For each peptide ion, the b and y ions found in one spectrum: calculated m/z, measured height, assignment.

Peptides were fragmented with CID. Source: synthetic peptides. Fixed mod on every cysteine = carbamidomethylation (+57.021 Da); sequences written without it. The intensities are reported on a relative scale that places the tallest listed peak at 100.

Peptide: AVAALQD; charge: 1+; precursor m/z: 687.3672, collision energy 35
242.150|13 = b3,262.103|11 = y2,313.187|28 = b4,375.187|17 = y3,426.271|100 = b5,
446.225|13 = y4,517.262|26 = y5,554.330|90 = b6

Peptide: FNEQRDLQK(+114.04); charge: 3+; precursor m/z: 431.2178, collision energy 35
195.111|4 = y2++,251.653|5 = y3++,261.156|71 = y1,262.119|59 = b2,309.166|3 = y4++,
338.164|6 = b5++,387.217|98 = y5++,389.214|20 = y2,391.161|25 = b3,395.678|23 = b6++,
451.246|34 = y6++,452.220|28 = b7++,502.298|17 = y3,516.249|100 = b8++,519.220|8 = b4,
572.789|76 = y8++,617.325|23 = y4,675.321|1 = b5,773.426|9 = y5,790.348|5 = b6,
903.432|5 = b7,1031.490|1 = b8

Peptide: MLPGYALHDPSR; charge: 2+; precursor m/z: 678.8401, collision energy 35
359.204|15 = y3,474.231|4 = y4,508.251|1 = y9++,548.268|2 = b10++,556.778|100 = y10++,
562.269|1 = b5,591.784|2 = b11++,611.290|5 = y5,613.320|2 = y11++,633.307|2 = b6,
724.374|3 = y6,746.391|2 = b7,795.411|4 = y7,883.449|3 = b8,998.476|12 = b9,
1015.496|1 = y9,1112.548|9 = y10

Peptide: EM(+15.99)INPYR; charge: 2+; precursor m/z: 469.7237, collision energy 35
175.119|3 = y1,277.085|3 = b2,331.685|4 = y5++,338.182|4 = y2,390.169|2 = b3,
435.235|100 = y3,504.212|2 = b4,549.278|35 = y4,662.362|15 = y5

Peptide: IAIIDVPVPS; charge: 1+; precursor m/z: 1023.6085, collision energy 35
399.224|36 = y4,411.297|3 = b4,498.292|4 = y5,526.324|6 = b5,613.319|3 = y6,
625.392|100 = b6,722.445|26 = b7,726.403|3 = y7,821.513|98 = b8,839.487|2 = y8,
918.566|10 = b9

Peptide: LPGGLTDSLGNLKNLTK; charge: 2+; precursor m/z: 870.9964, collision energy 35
248.160|2 = y2,325.187|10 = b4,361.245|4 = y3,438.271|7 = b5,444.269|3 = y8++,
475.287|18 = y4,539.319|4 = b6,544.327|2 = y10++,603.382|11 = y5,633.856|2 = b13++,
652.364|4 = y12++,654.346|34 = b7,690.878|6 = b14++,708.906|7 = y13++,716.466|10 = y6,
737.417|21 = y14++,741.378|15 = b8,747.420|5 = b15++,765.928|88 = y15++,797.944|11 = b16++,
814.454|100 = y16++,830.509|9 = y7,854.462|15 = b9,887.531|33 = y8,911.483|4 = b10,
1000.615|14 = y9,1025.526|9 = b11,1087.647|58 = y10,1138.610|15 = b12,1202.674|18 = y11,
1266.705|13 = b13,1303.722|27 = y12,1380.748|5 = b14,1416.806|3 = y13,1473.827|2 = y14,
1493.832|12 = b15,1530.849|13 = y15,1594.880|3 = b16,1627.901|1 = y16

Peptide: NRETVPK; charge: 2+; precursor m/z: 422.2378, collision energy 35
147.113|4 = y1,244.166|56 = y2,287.166|1 = y5++,343.234|1 = y3,349.185|2 = b6++,
400.194|8 = b3,444.282|5 = y4,501.242|3 = b4,573.324|4 = y5,600.310|100 = b5